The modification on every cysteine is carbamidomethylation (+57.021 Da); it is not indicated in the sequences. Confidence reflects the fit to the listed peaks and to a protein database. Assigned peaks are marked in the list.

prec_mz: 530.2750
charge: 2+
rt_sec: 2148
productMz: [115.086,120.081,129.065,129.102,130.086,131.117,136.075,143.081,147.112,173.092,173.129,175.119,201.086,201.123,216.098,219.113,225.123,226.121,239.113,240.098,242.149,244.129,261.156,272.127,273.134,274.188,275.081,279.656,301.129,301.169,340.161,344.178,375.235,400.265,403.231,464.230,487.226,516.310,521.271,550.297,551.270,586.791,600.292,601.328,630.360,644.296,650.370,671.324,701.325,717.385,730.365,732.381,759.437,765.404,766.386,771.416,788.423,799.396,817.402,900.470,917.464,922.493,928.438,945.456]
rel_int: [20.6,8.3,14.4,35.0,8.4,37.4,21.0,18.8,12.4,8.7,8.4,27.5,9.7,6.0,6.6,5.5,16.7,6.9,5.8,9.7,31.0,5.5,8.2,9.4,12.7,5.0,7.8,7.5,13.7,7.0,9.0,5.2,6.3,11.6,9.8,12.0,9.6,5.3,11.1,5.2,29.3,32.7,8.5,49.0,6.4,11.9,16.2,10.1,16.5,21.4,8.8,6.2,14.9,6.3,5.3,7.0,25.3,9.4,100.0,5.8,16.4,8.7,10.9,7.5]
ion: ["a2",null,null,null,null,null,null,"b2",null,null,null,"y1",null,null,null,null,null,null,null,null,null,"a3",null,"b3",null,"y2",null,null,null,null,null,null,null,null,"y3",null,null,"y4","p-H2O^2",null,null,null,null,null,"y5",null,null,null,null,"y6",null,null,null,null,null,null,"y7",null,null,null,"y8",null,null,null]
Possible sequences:
1) AAEASNLEVR - 99%
Chemical formula: C43H74N14O17
Theoretical neutral mass: 1058.5356 Da
Explained intensity: 20%
Cleavages seen: 8 of 9
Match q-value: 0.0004
Organism: Cricetulus griseus
Precursor neutral mass: 1058.535 Da

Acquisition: Species sampled: Cricetulus griseus. Cleaved with trypsin. Instrument: Orbitrap Eclipse; fragmentation: HCD.